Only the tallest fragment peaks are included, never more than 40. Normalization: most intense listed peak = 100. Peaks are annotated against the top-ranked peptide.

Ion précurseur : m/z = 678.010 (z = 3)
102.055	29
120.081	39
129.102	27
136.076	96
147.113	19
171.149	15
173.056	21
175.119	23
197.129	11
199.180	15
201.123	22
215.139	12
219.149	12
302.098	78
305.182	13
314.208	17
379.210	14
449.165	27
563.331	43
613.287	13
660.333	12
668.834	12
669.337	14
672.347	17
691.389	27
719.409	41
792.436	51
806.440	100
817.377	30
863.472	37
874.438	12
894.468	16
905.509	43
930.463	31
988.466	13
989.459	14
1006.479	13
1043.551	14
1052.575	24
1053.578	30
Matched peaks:
175.119	y1+
563.331	y5+
691.389	y6+
792.436	y7+
863.472	y8+
1006.479	b10+
874.438	b9-H2O+
988.466	b10-H2O+
989.459	b10-NH3+
120.081	Imm-F
136.076	Imm-Y
Peptide: TPAVYSATTNYATQGFLAR, 0.90
Modifications: none
Cleavages seen: 6 of 18
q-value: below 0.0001
Further peaks fit a co-eluting peptide: DGEFVSPAFVASK, 2+, precursor 677.34. Ions: y1+ 147.113, b2+ 173.056, b3+ 302.098, y3+ 305.182, b4+ 449.165, y7+ 719.409, y8+ 806.440, y9+ 905.509, y10+ 1052.575

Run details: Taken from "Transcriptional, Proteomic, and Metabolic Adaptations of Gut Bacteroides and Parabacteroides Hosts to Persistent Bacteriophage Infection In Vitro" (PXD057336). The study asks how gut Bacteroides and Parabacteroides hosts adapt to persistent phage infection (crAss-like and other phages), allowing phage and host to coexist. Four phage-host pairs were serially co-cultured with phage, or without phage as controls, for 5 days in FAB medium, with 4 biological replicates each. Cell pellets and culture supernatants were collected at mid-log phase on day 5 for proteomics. Proteolytic enzyme: trypsin. Spectra were acquired by HCD fragmentation; the instrument was Orbitrap Exploris 480.